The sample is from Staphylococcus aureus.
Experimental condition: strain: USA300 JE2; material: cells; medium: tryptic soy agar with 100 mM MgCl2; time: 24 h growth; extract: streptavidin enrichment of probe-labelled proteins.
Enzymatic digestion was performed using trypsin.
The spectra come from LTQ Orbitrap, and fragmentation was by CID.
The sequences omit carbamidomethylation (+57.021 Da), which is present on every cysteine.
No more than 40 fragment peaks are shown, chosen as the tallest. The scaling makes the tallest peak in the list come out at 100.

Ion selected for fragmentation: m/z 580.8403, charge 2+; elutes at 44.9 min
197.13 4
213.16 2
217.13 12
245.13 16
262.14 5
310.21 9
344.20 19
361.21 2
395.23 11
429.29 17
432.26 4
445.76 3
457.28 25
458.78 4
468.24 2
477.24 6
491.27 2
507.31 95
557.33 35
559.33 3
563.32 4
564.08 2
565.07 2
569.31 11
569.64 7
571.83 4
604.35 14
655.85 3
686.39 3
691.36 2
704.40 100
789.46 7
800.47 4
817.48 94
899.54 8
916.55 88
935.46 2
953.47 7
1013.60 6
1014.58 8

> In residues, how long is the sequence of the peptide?
Peptide length = 10 residues.

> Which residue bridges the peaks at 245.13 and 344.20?
The match is valine (V): gap 99.07, residue mass 99.07.

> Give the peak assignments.
y2 +DK at 262.14 | y3 +V at 361.21 | y5 +PV at 557.33 | y6 +F at 704.40 | y7 +L at 817.48 | y8 +V at 916.55 | y8++ at 458.78 | y9 +P at 1013.60 | y9++ at 507.31 | b2 +FP at 245.13 | b3 +V at 344.20 | b4 +L at 457.28 | b5 +F at 604.35 | b7 +PV at 800.47 | b8 +V at 899.54 | b9 +D at 1014.58 | y6-H2O at 686.39 | a2 at 217.13 | a4 at 429.29 | p-H2O++ at 571.83 | internal-PV at 197.13 | internal-VL at 213.16 | internal-PVL at 310.21

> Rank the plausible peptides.
1. FPVLFPVVDK - 0.99

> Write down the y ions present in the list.
y2, y3, y5, y6, y7, y8 and y9.